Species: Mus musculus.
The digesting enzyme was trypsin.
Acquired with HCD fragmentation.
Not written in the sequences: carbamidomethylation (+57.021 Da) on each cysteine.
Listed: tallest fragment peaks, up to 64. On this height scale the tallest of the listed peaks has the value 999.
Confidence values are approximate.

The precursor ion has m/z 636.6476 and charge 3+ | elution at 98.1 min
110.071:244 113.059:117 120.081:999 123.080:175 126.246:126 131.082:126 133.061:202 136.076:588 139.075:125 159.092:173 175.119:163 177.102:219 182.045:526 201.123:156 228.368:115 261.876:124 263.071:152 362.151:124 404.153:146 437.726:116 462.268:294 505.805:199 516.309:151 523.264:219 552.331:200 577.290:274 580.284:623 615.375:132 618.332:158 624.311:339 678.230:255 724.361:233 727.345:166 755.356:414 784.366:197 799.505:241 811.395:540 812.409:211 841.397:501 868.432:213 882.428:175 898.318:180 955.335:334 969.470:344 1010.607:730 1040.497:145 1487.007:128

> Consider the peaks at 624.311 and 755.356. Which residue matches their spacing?
Peak-to-peak difference 131.045; matches methionine (M), residue mass 131.040.

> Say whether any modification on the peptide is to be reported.
None.

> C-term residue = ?
The residue is arginine (R).

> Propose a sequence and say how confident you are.
NPNANLMLASASFDSTVR
Match confidence: 99%

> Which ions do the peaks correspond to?
120.081 -> imm. F, 175.119 -> y1, 462.268 -> y4, 577.290 -> y5, 624.311 -> b6, 724.361 -> y6, 755.356 -> b7, 811.395 -> y7, 868.432 -> b8, 882.428 -> y8, 969.470 -> y9, 1040.497 -> y10

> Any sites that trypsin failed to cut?
Zero.

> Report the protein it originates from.
F-box-like/WD repeat-containing protein TBL1XR1 (Tbl1xr1, Q8BHJ5), residues 408 to 425.